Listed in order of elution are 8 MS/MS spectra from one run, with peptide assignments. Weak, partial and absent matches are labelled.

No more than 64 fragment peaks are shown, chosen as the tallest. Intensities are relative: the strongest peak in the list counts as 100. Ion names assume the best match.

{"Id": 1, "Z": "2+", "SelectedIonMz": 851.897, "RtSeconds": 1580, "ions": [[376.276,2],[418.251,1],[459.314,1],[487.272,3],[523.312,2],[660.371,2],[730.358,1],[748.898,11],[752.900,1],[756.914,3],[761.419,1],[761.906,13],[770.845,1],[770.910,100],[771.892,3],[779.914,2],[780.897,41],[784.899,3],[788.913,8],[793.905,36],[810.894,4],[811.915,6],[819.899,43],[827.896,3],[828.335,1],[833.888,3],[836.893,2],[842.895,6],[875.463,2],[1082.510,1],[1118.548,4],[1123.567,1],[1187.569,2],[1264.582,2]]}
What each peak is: 376.276 (y1 +K[TMT6plex]) | 523.312 (y2 +M[Oxidation]) | 660.371 (y3 +H) | 761.419 (y4 +T) | 875.463 (y5 +N) | 1118.548 (y7 +NE) | 418.251 (b2 +[TMT6plex]-ST) | 828.335 (b5 +S[Phospho]NE) | 459.314 (y2-CH4SO) | 1187.569 (y8-H3PO4) | 487.272 (b3-H3PO4) | 730.358 (b5-H3PO4) | 1082.510 (b8-H3PO4) | 819.899 (prec-CH4SO++) | 842.895 (prec-H2O++)
First choice: [TMT6plex]-STS[Phospho]NENTHM[Oxidation]K[TMT6plex] (prob. 0.85)
PTMs: a TMT 6/10/11-plex tag on the N-terminus, phosphorylation on S3, oxidation on M9 and a TMT 6/10/11-plex tag on K10; Formula: C60[13C]8H114N17[15N]2O27PS; Calculated mass: 1701.7799 Da; Matched intensity: 23%; Bonds covered: 7 of 9; Protein match: Probable ATP-dependent helicase PF08_0048 (PF08_0048, C0H4W3); Species: Plasmodium falciparum; Residues the ladder does not order: S1-T2, N4-E5

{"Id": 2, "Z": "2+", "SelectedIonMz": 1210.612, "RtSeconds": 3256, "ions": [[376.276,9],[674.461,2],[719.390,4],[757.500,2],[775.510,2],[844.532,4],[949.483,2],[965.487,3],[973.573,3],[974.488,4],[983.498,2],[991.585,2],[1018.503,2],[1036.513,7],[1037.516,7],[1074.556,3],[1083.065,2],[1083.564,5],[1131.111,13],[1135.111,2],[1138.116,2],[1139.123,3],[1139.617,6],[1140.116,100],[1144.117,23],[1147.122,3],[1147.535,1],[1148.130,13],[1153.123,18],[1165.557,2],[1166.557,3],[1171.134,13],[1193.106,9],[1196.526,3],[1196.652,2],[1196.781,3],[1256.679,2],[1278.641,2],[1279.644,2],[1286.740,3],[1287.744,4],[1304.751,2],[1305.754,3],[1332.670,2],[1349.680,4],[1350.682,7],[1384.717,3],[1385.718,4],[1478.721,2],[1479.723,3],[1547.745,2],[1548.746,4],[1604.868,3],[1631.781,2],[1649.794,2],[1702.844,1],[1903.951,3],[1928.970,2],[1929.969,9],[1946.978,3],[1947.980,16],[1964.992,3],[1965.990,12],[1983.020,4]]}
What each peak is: 376.276 (y1 +K[TMT6plex]) | 719.390 (y4 +NND) | 949.483 (y6 +TE) | 1036.513 (y7 +S) | 1165.557 (y8 +E) | 1278.641 (y9 +L) | 1349.680 (y10 +A) | 1478.721 (y11 +E) | 674.461 (b2 +[TMT6plex]-SK[TMT6plex]) | 775.510 (b3 +T) | 1384.717 (b8) | 1018.503 (y7-H2O) | 1147.535 (y8-H2O) | 1547.745 (y12-H3PO4) | 757.500 (b3-H2O) | 844.532 (b4-H3PO4) | 973.573 (b5-H3PO4) | 1286.740 (b8-H3PO4) | 1946.978 (b14-H3PO4) | 1037.516 (y7 13C) | 1166.557 (y8 13C) | 1279.644 (y9 13C) | 1287.744 (b8-H3PO4 13C) | 1350.682 (y10 13C) | 1385.718 (b8 13C) | 1479.723 (y11 13C)
First choice: [TMT6plex]-SK[TMT6plex]TS[Phospho]EALESTENNDK[TMT6plex] (prob. 0.98)
PTMs: a TMT 6/10/11-plex tag on the N-terminus, a TMT 6/10/11-plex tag on K2, phosphorylation on S4 and a TMT 6/10/11-plex tag on K15; Formula: C89[13C]12H170N22[15N]3O40P; Calculated mass: 2419.2088 Da; Matched intensity: 23%; Bonds covered: 10 of 14; Protein match: U4/U6.U5 small nuclear ribonucleoprotein, putative (PF3D7_0818000, C0H4V5); Species: Plasmodium falciparum; Residues the ladder does not order: S1-K2, T10-E11, N12-D14

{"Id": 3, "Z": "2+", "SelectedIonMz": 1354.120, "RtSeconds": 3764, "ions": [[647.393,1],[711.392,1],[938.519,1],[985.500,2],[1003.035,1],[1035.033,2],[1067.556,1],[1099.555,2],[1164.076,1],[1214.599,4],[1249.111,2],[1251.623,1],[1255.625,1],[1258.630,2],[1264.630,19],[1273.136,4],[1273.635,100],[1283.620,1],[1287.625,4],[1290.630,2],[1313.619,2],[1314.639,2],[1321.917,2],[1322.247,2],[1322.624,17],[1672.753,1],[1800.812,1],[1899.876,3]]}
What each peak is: 711.392 (y4) | 938.519 (y6 +QV) | 647.393 (y4-CH4SO) | 1314.639 (y9-H2O)
First choice: [Acetyl]-ASTEEVSQERSENS[Phospho]IQVSM[Oxidation]TK[TMT6plex] (prob. 0.25); or [Acetyl]-ASTEEVSQERS[Phospho]ENSIQVSM[Oxidation]TK[TMT6plex] (prob. 0.15); or [Acetyl]-ASTEEVS[Phospho]QERSENSIQVSM[Oxidation]TK[TMT6plex] (prob. 0.10); or [Acetyl]-AS[Phospho]TEEVSQERSENSIQVSM[Oxidation]TK[TMT6plex] (prob. 0.05)

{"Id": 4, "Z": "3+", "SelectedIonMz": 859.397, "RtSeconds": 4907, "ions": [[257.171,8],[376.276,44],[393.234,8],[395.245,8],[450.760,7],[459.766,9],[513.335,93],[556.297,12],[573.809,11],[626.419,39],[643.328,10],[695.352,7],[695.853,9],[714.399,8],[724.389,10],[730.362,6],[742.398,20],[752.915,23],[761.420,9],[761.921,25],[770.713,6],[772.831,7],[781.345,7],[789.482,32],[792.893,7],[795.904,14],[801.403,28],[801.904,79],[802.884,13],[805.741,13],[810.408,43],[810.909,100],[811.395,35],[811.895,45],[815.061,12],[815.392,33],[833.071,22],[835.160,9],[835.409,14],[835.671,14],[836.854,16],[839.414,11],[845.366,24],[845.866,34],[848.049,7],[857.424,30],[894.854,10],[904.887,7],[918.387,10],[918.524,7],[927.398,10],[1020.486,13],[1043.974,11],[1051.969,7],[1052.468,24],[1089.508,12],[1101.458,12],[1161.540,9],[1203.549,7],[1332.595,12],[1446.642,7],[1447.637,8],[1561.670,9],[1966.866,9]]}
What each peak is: 376.276 (y1 +K[TMT6plex]) | 513.335 (y2 +H) | 257.171 (y2++) | 626.419 (y3 +I) | 789.482 (y4 +Y) | 395.245 (y4++) | 918.524 (y5 +E) | 459.766 (y5++) | 573.809 (y7++ +NN) | 695.352 (y9++ +NE) | 393.234 (b1 +[TMT6plex]-Y) | 556.297 (b2 +Y) | 643.328 (b3 +S) | 742.398 (b4 +V) | 857.424 (b5 +D) | 1020.486 (b6 +Y) | 450.760 (y5-H2O++) | 811.395 (y11-H3PO4++) | 724.389 (b4-H2O) | 839.414 (b5-H2O) | 1089.508 (b7-H3PO4) | 1203.549 (b8-H3PO4) | 1332.595 (b9-H3PO4) | 1446.642 (b10-H3PO4) | 1051.969 (b15-H3PO4++) | 714.399 (a4) | 695.853 (y9++ 13C) | 811.895 (y11-H3PO4++ 13C) | 1447.637 (b10-H3PO4 13C)
First choice: [TMT6plex]-YYSVDYS[Phospho]NENNEYIHK[TMT6plex] (prob. 0.99)
PTMs: a TMT 6/10/11-plex tag on the N-terminus, phosphorylation on S7 and a TMT 6/10/11-plex tag on K16; Formula: C107[13C]8H165N24[15N]2O39P; Calculated mass: 2575.1674 Da; Matched intensity: 44%; Bonds covered: 13 of 15; Protein match: Protein CINCH (PF3D7_0407800, Q9U0K8); Species: Plasmodium falciparum; Residues the ladder does not order: N8-E9

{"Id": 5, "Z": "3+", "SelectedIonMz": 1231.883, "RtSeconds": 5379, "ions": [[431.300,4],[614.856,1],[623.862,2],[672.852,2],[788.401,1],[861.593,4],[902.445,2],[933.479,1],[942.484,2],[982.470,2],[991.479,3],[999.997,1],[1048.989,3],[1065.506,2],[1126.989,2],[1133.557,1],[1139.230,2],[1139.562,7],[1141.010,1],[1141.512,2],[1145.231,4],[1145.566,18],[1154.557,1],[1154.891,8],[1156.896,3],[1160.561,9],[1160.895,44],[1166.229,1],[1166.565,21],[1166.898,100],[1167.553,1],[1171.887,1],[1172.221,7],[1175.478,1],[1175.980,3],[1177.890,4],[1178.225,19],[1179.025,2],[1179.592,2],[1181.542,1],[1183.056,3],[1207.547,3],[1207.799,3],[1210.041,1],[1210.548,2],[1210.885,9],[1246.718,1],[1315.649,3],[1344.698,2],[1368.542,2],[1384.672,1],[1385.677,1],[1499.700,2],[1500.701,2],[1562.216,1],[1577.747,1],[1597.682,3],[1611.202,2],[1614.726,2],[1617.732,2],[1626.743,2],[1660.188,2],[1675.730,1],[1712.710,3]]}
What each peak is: 861.593 (y3 +QK[TMT6plex]K[TMT6plex]) | 431.300 (y3++) | 1344.698 (y7) | 672.852 (y7++) | 991.479 (y12++) | 1048.989 (y13++ +D) | 788.401 (b5) | 902.445 (b6 +N) | 1065.506 (b7 +Y) | 1315.649 (b9 +LH) | 1597.682 (b11 +S[Phospho]D) | 1712.710 (b12 +D) | 1175.478 (b17++) | 1246.718 (y7-H3PO4) | 623.862 (y7-H3PO4++) | 942.484 (y12-H3PO4++) | 982.470 (y12-H2O++) | 999.997 (y13-H3PO4++) | 1141.010 (y15-H3PO4++) | 1384.672 (b10-H3PO4) | 1499.700 (b11-H3PO4) | 1614.726 (b12-H3PO4) | 1210.548 (prec-CH4SO+++) | 1141.512 (y15-H3PO4++ 13C) | 1175.980 (b17++ 13C) | 1210.885 (prec-CH4SO+++ 13C) | 1385.677 (b10-H3PO4 13C) | 1500.701 (b11-H3PO4 13C)
First choice: [TMT6plex]-DESNLNYLHS[Phospho]DDEVFM[Oxidation]DNS[Phospho]SDQK[TMT6plex]K[TMT6plex] (prob. 0.55); or [TMT6plex]-DESNLNYLHS[Phospho]DDEVFM[Oxidation]DNSS[Phospho]DQK[TMT6plex]K[TMT6plex] (prob. 0.35)
Protein match: PH domain-containing protein (PF3D7_1141300, Q8IHV2); Species: Plasmodium falciparum

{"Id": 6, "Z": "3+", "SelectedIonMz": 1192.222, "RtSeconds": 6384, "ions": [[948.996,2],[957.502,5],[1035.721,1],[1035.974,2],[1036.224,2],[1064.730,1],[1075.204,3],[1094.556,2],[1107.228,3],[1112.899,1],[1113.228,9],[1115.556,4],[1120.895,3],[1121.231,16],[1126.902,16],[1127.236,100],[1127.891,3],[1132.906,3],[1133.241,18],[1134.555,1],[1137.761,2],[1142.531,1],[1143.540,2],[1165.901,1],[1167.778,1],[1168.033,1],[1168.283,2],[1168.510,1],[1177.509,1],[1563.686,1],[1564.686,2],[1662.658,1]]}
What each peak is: 957.502 (y16++) | 948.996 (y16-NH3++) | 1564.686 (y25-NH3++) | 1563.686 (b11-H3PO4)
First choice: [TMT6plex]-TVS[Phospho]FSS[Phospho]EEEYIPVYQSEERVNNARPVR (prob. 0.15); or [TMT6plex]-TVSFS[Phospho]S[Phospho]EEEYIPVYQSEERVNNARPVR (prob. 0.10); or [TMT6plex]-TVS[Phospho]FS[Phospho]SEEEYIPVYQSEERVNNARPVR (prob. 0.10); or [TMT6plex]-T[Phospho]VSFSS[Phospho]EEEYIPVYQSEERVNNARPVR (prob. 0.05)

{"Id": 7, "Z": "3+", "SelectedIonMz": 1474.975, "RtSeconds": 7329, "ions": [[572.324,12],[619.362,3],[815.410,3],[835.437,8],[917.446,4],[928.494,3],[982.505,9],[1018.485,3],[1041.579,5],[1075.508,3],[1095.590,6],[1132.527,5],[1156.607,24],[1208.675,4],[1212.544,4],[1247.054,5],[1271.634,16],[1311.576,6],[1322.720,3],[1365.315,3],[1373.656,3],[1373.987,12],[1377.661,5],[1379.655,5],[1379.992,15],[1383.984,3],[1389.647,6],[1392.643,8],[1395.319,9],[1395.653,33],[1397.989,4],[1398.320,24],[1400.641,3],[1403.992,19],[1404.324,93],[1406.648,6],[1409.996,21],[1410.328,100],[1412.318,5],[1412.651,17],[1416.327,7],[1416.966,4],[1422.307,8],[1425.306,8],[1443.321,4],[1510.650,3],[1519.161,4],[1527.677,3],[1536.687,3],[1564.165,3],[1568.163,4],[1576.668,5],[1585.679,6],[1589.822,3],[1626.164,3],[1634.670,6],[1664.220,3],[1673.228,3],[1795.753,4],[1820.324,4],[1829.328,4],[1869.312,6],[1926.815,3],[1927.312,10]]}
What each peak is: 619.362 (y3 +NEK[TMT6plex]) | 835.437 (y5 +SE) | 982.505 (y6 +F) | 1095.590 (y7 +L) | 1208.675 (y8 +L) | 1322.720 (y9 +N) | 572.324 (b3 +[TMT6plex]-NID) | 815.410 (b5 +NE) | 928.494 (b6 +L) | 1041.579 (b7 +I) | 1156.607 (b8 +D) | 1271.634 (b9 +D) | 917.446 (b13++) | 1795.753 (y27-H2O++)
First choice: [TMT6plex]-NIDNELIDDRYNESNNNC[Carbamidomethyl]S[Phospho]ETS[Phospho]NNLLFSENEK[TMT6plex] (prob. 0.25); or [TMT6plex]-NIDNELIDDRYNES[Phospho]NNNC[Carbamidomethyl]S[Phospho]ETSNNLLFSENEK[TMT6plex] (prob. 0.20); or [TMT6plex]-NIDNELIDDRYNES[Phospho]NNNC[Carbamidomethyl]SETS[Phospho]NNLLFSENEK[TMT6plex] (prob. 0.15); or [TMT6plex]-NIDNELIDDRYNESNNNC[Carbamidomethyl]S[Phospho]ET[Phospho]SNNLLFSENEK[TMT6plex] (prob. 0.10)

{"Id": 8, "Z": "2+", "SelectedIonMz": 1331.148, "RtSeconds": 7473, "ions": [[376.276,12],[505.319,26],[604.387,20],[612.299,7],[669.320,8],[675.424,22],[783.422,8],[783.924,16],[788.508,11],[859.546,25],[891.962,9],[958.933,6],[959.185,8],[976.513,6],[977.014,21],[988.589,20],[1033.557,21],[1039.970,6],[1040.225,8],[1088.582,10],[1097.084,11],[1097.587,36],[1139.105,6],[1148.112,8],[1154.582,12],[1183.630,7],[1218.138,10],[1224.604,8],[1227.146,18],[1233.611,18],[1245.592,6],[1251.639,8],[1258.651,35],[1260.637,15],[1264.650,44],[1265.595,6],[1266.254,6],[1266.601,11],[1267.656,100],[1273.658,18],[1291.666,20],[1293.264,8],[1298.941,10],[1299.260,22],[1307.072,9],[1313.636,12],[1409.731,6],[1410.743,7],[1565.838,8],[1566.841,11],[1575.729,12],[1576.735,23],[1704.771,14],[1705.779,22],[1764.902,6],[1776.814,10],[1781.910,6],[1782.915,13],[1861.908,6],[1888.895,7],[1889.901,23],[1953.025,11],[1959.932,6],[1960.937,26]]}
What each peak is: 376.276 (y1 +K[TMT6plex]) | 505.319 (y2 +E) | 604.387 (y3 +V) | 675.424 (y4 +A) | 788.508 (y5 +L) | 859.546 (y6 +A) | 988.589 (y7 +E) | 1409.731 (y10 +EYE) | 1565.838 (y11 +R) | 783.422 (y11++) | 1781.910 (y13 +SE) | 976.513 (y15++ +GI) | 1097.084 (y17++ +QL) | 1764.902 (y13-NH3) | 1139.105 (y18-NH3++) | 1218.138 (y20-NH3++) | 612.299 (b6-H3PO4) | 669.320 (b7-H3PO4) | 1154.582 (b11-H3PO4) | 1575.729 (b14-H3PO4) | 1704.771 (b15-H3PO4) | 1888.895 (b17-H3PO4) | 1959.932 (b18-H3PO4) | 1410.743 (y10 13C) | 1566.841 (y11 13C) | 1576.735 (b14-H3PO4 13C) | 1705.779 (b15-H3PO4 13C)
First choice: [Acetyl]-S[Phospho]SATQLGISEREYEEALAVEK[TMT6plex] (prob. 0.50); or [Acetyl]-SS[Phospho]ATQLGISEREYEEALAVEK[TMT6plex] (prob. 0.25); or [Acetyl]-SSAT[Phospho]QLGISEREYEEALAVEK[TMT6plex] (prob. 0.20)
Protein match: Uncharacterized protein (PF3D7_0813000, A0A5K1K7Z9); Species: Plasmodium falciparum

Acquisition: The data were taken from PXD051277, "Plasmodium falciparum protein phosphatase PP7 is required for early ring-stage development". Taxonomy: Plasmodium falciparum 3D7. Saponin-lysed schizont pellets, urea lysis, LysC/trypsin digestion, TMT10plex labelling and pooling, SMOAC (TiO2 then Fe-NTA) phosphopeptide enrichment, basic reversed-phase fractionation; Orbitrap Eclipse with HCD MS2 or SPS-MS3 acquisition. Sample details: strain: 3D7 DiCre PP7-HA:loxP; material: schizonts (saponin-lysed parasite pellet); medium: RPMI 1640 with Albumax II in human erythrocytes; extract: SMOAC phosphopeptide enrichment, basic reversed-phase fractionation; tmt channels: vehicle (DMSO) vs rapamycin-induced PP7 disruption, 5 each; fraction: fraction 4. Digestion was done with trypsin. Acquisition: CID on Orbitrap Eclipse.